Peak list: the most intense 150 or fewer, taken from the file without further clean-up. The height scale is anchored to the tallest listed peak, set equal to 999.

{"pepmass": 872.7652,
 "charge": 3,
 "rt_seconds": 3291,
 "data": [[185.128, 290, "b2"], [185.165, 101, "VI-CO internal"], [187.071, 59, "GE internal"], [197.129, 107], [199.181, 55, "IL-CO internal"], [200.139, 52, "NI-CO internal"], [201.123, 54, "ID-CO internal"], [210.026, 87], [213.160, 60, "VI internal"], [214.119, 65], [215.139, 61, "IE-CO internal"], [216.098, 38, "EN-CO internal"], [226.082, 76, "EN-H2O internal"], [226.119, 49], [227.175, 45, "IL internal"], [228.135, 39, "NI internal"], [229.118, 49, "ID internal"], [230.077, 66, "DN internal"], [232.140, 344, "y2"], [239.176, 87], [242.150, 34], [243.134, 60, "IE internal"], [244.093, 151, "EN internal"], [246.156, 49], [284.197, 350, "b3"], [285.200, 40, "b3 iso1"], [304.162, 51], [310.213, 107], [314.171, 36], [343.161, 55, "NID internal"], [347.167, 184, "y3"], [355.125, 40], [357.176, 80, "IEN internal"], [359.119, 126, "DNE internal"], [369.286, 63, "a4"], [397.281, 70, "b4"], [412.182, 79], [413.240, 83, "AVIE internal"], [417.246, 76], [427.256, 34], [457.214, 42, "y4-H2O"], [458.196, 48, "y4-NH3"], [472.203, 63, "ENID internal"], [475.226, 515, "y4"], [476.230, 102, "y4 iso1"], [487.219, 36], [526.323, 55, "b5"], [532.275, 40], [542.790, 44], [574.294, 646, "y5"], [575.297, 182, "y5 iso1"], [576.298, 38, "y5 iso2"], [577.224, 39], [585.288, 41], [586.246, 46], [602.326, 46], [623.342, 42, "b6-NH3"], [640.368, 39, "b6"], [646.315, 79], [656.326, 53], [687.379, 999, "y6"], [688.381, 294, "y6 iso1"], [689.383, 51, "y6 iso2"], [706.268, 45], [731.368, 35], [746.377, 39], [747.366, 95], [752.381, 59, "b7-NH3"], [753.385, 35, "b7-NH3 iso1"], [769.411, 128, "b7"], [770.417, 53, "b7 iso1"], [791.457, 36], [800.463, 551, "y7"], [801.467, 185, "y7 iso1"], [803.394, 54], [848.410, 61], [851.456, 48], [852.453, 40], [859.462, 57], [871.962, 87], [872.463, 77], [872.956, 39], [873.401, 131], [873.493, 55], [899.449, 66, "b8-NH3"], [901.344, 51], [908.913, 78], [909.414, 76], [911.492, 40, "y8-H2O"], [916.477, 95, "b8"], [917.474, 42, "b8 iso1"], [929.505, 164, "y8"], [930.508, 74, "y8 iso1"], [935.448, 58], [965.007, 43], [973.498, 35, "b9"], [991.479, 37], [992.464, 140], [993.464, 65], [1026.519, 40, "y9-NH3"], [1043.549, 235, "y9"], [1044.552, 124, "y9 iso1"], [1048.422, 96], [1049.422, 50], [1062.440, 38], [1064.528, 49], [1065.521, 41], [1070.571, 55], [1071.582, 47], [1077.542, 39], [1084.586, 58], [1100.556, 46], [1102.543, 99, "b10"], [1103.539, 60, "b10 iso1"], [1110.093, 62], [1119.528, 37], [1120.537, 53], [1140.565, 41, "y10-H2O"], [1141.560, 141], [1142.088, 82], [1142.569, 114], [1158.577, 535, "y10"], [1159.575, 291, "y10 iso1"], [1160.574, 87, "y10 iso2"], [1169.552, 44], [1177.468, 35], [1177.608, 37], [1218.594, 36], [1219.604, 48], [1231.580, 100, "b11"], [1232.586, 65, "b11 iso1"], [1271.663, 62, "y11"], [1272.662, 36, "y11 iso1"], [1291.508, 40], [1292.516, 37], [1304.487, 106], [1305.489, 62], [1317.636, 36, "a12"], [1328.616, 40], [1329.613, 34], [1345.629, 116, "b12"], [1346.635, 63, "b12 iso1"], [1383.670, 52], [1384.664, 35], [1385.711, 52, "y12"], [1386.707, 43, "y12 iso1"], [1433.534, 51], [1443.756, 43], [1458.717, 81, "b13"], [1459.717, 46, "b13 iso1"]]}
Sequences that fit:
1. IAVIENEFGEENIDNEILVQDGR (high, 99%)
Mods: none
Calculated mass: 2615.2715 Da
Precursor mass error: +0.9 ppm

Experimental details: Sample organism: Cupriavidus necator H16. Experimental condition: strain: H16 (DSM 428); genome: GCA_000009285.2; material: whole cells; setting: chemostat steady state; medium: minimal medium, ammonium limitation (fructose carbon source); dilution rate: 0.25 per hour. The enzyme used for digestion was trypsin. These are HCD spectra acquired on Q Exactive HF.